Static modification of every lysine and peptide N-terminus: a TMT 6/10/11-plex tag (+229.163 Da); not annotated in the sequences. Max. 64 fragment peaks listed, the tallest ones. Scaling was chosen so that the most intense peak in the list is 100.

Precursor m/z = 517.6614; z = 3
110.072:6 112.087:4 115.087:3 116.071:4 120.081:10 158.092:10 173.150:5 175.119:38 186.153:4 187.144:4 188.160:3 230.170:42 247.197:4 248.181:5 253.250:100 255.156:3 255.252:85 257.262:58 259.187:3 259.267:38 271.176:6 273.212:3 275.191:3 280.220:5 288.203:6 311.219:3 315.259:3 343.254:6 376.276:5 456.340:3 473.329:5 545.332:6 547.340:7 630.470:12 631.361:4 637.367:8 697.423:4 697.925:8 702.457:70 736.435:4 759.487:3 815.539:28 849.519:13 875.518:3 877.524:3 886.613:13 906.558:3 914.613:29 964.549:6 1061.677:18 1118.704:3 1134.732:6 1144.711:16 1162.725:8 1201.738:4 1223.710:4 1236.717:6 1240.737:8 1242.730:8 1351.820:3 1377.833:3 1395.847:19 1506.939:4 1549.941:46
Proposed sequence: KDLVFTTIR
Probability correct: 99%
Not ruled out: nothing close
Theoretical neutral mass: 1549.9598 Da
Explained intensity: 39%
Backbone bonds with an ion: 8 of 8
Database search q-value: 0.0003
Measured neutral mass: 1549.962 Da
Order not fixed by the main ion series: none
Peaks accounted for:
175.12  y1+
288.20  y2+
637.37  y5+
736.44  y6+
849.52  y7+
964.55  y8+
702.46  b2+
815.54  b3+
914.61  b4+
1061.68  b5+
1162.73  b6+
158.09  y1-NH3+
271.18  y2-NH3+
1144.71  b6-H2O+
886.61  a4+
1134.73  a6+
112.09  imm(R-NH3)
120.08  imm(F)
230.17  intact tag

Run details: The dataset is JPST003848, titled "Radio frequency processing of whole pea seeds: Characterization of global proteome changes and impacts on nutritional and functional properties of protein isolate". Organism(s): Lathyrus oleraceus subsp. oleraceus. Experimental condition: material: seed protein isolate. The peptides come from proteins digested with trypsin. Acquisition instrument: Q Exactive.